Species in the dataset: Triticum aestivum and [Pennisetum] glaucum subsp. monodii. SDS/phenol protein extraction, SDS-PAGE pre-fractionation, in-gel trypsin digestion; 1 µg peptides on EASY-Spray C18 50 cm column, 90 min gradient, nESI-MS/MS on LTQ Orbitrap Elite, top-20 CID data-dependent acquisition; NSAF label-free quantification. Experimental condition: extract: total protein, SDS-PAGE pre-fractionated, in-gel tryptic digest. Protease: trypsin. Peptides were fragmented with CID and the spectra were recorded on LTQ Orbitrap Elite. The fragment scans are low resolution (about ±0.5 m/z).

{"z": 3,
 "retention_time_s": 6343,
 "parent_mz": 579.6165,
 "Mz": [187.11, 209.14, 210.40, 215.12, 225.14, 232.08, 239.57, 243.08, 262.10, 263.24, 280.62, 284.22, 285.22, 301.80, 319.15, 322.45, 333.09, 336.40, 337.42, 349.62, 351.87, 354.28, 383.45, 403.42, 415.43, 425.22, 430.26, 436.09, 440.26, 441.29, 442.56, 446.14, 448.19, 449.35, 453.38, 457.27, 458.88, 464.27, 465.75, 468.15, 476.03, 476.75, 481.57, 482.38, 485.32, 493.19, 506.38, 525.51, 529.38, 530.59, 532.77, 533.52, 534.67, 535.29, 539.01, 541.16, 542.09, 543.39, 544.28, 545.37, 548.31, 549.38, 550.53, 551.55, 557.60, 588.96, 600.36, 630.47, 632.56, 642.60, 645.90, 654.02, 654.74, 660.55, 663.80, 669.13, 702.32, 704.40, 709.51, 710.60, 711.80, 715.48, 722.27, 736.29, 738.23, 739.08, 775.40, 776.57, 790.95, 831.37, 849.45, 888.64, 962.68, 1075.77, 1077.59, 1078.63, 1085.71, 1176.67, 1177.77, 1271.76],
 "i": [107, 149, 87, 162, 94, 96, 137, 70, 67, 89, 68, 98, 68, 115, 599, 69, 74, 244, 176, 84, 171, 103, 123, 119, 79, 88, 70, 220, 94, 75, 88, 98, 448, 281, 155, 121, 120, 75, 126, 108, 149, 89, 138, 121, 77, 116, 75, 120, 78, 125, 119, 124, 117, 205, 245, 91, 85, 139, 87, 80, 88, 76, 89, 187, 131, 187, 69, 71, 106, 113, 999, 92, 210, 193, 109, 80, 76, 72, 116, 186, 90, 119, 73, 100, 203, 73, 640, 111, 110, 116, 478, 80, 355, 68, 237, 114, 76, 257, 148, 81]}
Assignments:
262.10 → y2
263.24 → b2
319.15 → y3
425.22 → b8++
430.26 → y4-H2O
448.19 → y4
506.38 → b5
543.39 → y5-H2O
588.96 → b11++
660.55 → y6
702.32 → y13++
736.29 → b7
775.40 → y7
776.57 → y7 iso1
849.45 → b8
888.64 → y8
962.68 → b9
1077.59 → b10
1078.63 → b10 iso1
1176.67 → b11
1177.77 → b11 iso1
Sequence: FDATADDLIDVIEGSR
Confidence in the match: 99%
Not ruled out: none close
PTMs: none
Molecular formula: C74H117N19O29
Mass error: +0.7 ppm
Share of listed intensity explained: 31%
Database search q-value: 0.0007
Order not fixed by the main ion series: F1-D2, T4-A5, S15-R16